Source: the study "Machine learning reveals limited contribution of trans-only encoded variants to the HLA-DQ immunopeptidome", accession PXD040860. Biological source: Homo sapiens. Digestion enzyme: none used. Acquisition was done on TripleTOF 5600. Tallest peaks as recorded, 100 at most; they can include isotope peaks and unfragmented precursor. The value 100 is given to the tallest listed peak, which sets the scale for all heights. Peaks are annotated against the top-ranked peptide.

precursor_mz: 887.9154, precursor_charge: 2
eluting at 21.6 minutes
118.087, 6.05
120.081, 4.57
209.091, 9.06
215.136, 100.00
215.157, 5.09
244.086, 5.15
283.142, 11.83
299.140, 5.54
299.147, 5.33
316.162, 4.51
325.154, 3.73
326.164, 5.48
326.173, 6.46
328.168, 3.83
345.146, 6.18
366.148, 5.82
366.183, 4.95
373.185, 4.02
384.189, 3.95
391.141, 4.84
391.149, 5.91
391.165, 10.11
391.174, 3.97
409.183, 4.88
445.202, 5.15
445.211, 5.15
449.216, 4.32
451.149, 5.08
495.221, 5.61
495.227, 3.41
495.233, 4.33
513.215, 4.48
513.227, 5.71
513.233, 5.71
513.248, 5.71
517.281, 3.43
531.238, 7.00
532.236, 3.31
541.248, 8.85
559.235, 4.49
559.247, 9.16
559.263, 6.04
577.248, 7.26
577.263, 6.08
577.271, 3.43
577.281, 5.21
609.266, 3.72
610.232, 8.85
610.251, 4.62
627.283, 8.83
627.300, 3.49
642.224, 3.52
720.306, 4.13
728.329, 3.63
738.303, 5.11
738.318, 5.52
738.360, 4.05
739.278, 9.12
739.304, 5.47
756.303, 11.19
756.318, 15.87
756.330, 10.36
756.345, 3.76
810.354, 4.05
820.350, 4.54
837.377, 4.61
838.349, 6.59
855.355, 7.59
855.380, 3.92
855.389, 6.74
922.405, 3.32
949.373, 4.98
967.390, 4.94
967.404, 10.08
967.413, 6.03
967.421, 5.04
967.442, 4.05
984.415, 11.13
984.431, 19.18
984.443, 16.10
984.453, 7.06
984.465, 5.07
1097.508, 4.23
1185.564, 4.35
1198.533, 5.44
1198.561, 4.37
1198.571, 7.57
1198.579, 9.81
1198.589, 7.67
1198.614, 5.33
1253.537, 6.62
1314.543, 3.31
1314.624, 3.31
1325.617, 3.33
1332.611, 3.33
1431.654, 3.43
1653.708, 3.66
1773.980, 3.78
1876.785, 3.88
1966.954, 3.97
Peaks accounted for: 215.136 = y2 | 283.142 = int PAN | 391.165 = b4 | 559.247 = b6-H2O | 627.283 = int PANTEN | 326.173 = y3-H2O | 345.146 = int NTE | 577.263 = b6 | 118.087 = y1 | 513.233 = int PANTE | 120.081 = imm F | 1198.561 = y11 | 384.189 = int PANT | 1431.654 = b14 | 1332.611 = b13 | 1314.543 = b13-H2O
Candidate: FGADSVPANTENEVEPV
ID confidence: 90%
Modifications: none; Elemental formula: C76H115N19O30; Theoretical neutral mass: 1773.8057 Da; Matched intensity: 28%; Source protein: Amyloid-beta precursor protein (APP, P05067); Observed mass: 1773.816 Da; Order not shown by the fragments: F1-D4, S5-V6, P7-E13